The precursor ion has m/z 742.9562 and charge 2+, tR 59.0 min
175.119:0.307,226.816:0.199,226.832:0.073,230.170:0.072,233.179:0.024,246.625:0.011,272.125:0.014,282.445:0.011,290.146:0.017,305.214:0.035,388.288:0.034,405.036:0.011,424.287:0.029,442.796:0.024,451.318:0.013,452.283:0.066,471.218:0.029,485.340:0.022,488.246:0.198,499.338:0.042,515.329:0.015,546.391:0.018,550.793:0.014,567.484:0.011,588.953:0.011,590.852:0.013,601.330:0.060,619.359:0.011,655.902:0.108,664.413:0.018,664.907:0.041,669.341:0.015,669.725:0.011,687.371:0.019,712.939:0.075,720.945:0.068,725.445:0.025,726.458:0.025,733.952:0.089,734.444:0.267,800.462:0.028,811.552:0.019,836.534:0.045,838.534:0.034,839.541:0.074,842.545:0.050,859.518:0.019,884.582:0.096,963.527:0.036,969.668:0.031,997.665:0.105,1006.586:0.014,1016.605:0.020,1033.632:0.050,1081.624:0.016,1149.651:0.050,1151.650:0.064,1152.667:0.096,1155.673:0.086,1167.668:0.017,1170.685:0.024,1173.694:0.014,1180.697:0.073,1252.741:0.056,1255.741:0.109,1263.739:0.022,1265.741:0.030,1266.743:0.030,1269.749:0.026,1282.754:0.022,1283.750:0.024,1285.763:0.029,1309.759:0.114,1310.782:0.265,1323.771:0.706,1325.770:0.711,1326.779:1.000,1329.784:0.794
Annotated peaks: 175.119: y1; 290.146: y2; 305.214: tag ion; 424.287: a1; 452.283: b1; 471.218: y4-NH3; 488.246: y4; 601.330: y5; 655.902: b6²⁺; 733.952: parent-H2O²⁺; 734.444: parent-NH3²⁺; 884.582: b2; 969.668: a3; 997.665: b3; 1016.605: y6-NH3; 1033.632: y6
Peptide call: [TMTpro]-FK[TMTpro]LPTDR, probability 98%
Modified residues: a TMTpro tag on the N-terminus and a TMTpro tag on K2 | Elemental formula: C56[13C]14H115N13[15N]4O17 | Calculated monoisotopic mass: 1483.9008 Da | Backbone bonds with an ion: 5 of 6 | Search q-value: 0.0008 | Residues the ladder does not order: P4-T5

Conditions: Proteins were digested with trypsin. The peptides were measured on Orbitrap Fusion Lumos.